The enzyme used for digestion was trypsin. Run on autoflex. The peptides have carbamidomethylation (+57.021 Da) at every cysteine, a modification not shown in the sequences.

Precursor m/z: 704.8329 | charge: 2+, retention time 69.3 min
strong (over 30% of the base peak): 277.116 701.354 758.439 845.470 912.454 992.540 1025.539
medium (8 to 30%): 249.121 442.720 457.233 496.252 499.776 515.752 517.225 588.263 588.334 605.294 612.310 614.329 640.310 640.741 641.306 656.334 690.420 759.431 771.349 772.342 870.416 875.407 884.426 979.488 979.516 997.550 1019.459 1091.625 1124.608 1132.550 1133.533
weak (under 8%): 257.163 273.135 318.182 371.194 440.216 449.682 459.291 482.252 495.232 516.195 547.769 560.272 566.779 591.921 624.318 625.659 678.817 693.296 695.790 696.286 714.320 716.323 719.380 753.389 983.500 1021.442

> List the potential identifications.
FELGSSSIAHMVM
Estimated probability: 99%
Lower-ranked matches: -

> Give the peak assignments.
249.121	a2
277.116	b2
517.225	y4
566.779	y11^2
588.263	y5
701.354	y6
875.407	y8
1019.459	y10
1132.550	y11

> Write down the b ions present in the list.
b2.